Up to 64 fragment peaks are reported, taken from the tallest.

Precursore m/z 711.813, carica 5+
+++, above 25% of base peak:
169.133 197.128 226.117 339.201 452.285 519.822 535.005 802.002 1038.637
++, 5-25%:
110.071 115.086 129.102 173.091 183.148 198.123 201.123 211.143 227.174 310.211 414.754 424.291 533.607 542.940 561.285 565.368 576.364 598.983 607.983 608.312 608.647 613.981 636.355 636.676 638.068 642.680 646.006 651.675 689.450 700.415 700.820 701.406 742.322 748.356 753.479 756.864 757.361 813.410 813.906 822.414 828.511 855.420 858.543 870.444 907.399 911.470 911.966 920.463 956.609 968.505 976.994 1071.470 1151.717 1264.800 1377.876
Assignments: 700.415 y6, 828.511 y7 +K, 414.754 y7^2, 1038.637 y9 +PI, 519.822 y9^2, 1151.717 y10 +I, 576.364 y10^2, 1264.800 y11 +I, 1377.876 y12 +L, 689.450 y12^2, 753.479 y13^2 +Q, 802.002 y14^2 +P, 535.005 y14^3, 858.543 y15^2 +L, 956.609 y17^2 +PV, 638.068 y17^3, 822.414 b15^2, 920.463 b17^2 +PV, 613.981 b17^3, 651.675 b18^3 +L, 907.399 b8-NH3, 700.820 b13-NH3^2, 756.864 b14-H2O^2, 757.361 b14-NH3^2, 813.410 b15-H2O^2, 813.906 b15-NH3^2, 911.470 b17-H2O^2, 911.966 b17-NH3^2, 968.505 b18-NH3^2, 169.133 int(PV-CO), 183.148 int(LP-CO), 197.128 int(PV), 198.123 int(PQ-CO), 211.143 int(LP), 226.117 int(PQ), 227.174 int(IL), 310.211 int(LPV), 339.201 int(LPQ), 452.285 int(LPQL), 565.368 int(PQLII), 110.071 immonium H
Interpretation: QGIHDMLEHGGNKILPVLPQLIIPIKNALNLR (confidence 90%)
Theoretical neutral mass: 3554.0283 Da
Bonds covered: 10 of 31
Protein's organism: Homo sapiens
Precursor neutral mass: 3554.029 Da
Order not fixed by the main ion series: Q1-L15, P16-V17, P24-I25, N27-R32

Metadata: The analysed material came from Homo sapiens. Experimental condition: material: ejaculated spermatozoa. Enzyme: trypsin. Which fragmentation method? HCD.